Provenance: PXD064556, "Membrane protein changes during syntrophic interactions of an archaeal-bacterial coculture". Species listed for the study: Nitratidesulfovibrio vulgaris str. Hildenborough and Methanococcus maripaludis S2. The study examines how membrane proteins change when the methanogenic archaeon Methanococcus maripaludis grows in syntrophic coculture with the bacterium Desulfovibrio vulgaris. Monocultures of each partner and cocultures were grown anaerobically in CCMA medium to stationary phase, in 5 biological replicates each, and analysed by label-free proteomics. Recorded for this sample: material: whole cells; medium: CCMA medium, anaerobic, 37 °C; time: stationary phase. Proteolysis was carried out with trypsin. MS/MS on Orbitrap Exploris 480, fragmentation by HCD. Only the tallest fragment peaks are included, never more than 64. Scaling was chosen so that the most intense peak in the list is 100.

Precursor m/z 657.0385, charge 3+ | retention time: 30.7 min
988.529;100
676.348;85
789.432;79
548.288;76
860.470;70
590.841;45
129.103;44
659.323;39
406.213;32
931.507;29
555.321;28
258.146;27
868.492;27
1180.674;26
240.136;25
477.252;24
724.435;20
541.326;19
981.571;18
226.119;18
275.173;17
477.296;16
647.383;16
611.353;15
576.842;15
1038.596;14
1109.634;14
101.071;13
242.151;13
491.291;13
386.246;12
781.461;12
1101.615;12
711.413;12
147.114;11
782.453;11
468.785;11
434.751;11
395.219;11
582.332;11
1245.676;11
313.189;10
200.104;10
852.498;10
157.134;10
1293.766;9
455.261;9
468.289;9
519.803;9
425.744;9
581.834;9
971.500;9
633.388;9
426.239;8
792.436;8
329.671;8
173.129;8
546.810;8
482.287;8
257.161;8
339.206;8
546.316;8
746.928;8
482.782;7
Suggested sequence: KEKPQLGSLGAALQAAMQK
Match confidence: high, 99%
Molecular formula: C85H149N25O26S
Calculated mass: 1968.0826 Da
Matched intensity: 91%
Bonds covered: 17 of 18
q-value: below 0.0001
Protein: Ribosomal protein S1, putative (DVU_1469, Q72C15)
Measured neutral mass: 1968.094 Da
Residues the ladder does not order: K1-E2
Annotation: 988.529 (y10), 676.348 (y6), 789.432 (y7), 548.288 (y5), 860.470 (y8), 590.841 (b12^2), 129.103 (y1-H2O), 659.323 (y6-NH3), 406.213 (y3), 931.507 (y9), 555.321 (b11^2), 258.146 (b2), 868.492 (b8), 1180.674 (b12), 240.136 (b2-H2O), 477.252 (y4), 724.435 (b6), 981.571 (b9), 226.119 (int PQ), 275.173 (y2), 647.383 (b13^2), 611.353 (b5), 1038.596 (b10), 1109.634 (b11), 101.071 (Q immonium), 242.151 (b4^2), 491.291 (b9^2), 386.246 (b3), 781.461 (b7), 1101.615 (y11), 711.413 (b14^2), 147.114 (y1), 782.453 (b16^2), 434.751 (b8^2), 395.219 (y7^2), 582.332 (b12-NH3^2), 1245.676 (y13), 313.189 (int ALQ), 200.104 (int QA), 1293.766 (b13), 519.803 (b10^2), 425.744 (b8-H2O^2), 581.834 (b12-H2O^2), 971.500 (y10-NH3), 426.239 (b8-NH3^2), 792.436 (y16^2), 546.810 (b11-NH3^2), 482.287 (b9-H2O^2), 257.161 (y2-H2O), 339.206 (int PQL), 546.316 (b11-H2O^2), 746.928 (b15^2), 482.782 (b9-NH3^2)